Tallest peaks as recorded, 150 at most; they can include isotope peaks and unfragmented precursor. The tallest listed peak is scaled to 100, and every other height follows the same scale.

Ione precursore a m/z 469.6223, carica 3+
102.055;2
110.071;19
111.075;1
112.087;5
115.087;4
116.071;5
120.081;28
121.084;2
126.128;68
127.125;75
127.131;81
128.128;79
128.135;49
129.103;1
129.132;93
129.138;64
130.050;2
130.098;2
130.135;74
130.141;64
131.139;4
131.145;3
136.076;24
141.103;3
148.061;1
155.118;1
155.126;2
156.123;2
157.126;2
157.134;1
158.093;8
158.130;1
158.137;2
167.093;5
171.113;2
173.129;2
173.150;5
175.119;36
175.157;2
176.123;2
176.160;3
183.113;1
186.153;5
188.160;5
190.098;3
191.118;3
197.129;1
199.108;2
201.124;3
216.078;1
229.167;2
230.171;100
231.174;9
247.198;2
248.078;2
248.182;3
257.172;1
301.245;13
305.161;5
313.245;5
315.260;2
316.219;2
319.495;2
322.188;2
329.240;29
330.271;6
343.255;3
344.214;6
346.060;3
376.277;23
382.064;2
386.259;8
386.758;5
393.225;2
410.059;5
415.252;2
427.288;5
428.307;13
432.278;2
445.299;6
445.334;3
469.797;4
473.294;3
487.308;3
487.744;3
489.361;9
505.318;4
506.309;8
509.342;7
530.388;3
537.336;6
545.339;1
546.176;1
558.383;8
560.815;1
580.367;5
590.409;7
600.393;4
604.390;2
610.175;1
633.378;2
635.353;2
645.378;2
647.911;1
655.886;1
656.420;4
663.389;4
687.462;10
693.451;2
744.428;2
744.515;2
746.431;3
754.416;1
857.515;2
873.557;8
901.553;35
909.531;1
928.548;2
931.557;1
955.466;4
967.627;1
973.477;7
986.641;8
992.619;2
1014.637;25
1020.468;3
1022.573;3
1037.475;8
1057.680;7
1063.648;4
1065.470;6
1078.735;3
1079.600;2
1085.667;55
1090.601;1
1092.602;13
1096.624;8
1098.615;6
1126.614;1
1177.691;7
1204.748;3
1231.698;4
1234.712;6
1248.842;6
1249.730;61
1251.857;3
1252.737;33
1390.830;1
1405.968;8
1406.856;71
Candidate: [TMT6plex]-NAK[TMT6plex]ELAFR [confident, 99%]
Formula: C58[13C]8H109N15[15N]2O16 | Calculated mass: 1405.8447 Da | Mass error: +0.2 ppm | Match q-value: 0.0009 | Protein: Protein FAM3A (FAM3A, P98173) | Residues: 173-180 | Order not fixed by the main ion series: none
Annotation:
* 175.119 = y1
* 322.188 = y2
* 393.225 = y3
* 506.309 = y4
* 635.353 = y5
* 992.619 = y6
* 1063.648 = y7
* 344.214 = b1
* 415.252 = b2
* 901.553 = b4
* 1014.637 = b5
* 1085.667 = b6
* 158.093 = y1-NH3
* 305.161 = y2-NH3
* 316.219 = a1
* 744.515 = a3
* 873.557 = a4
* 986.641 = a5
* 1057.680 = a6
* 1406.856 = p
* 600.393 = int(K[TMT6plex]EL)
* 102.055 = immonium E
* 112.087 = immonium R-NH3
* 120.081 = immonium F
* 230.171 = whole tag
* 126.128 = reporter
* 127.125 = reporter
* 127.131 = reporter
* 128.128 = reporter
* 128.135 = reporter
* 129.132 = reporter
* 129.138 = reporter
* 130.135 = reporter
* 130.141 = reporter
* 131.139 = reporter
* 131.145 = reporter
* 121.084 = immonium F 13C
* 176.123 = y1 13C
* 231.174 = whole tag 13C

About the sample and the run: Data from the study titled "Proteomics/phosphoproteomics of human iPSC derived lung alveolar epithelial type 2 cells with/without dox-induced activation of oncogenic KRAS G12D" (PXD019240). The sample was sourced from Homo sapiens. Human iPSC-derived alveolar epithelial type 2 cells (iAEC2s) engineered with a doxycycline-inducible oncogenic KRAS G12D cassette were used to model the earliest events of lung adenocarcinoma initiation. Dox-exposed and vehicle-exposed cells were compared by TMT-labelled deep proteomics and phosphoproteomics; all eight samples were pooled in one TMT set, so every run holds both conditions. Sample conditions: strain: iPSC line with NKX2-1 GFP and SFTPC tdTomato reporters; material: iPSC-derived alveolar epithelial type 2 cells; genotype: doxycycline-inducible KRAS G12D in AAVS1; extract: whole proteome; tmt mix: doxycycline vs vehicle. Proteins were proteolysed with trypsin. Which instrument? Q Exactive HF-X. Where isotope peaks gave a fragment's charge, it was converted to its singly charged m/z.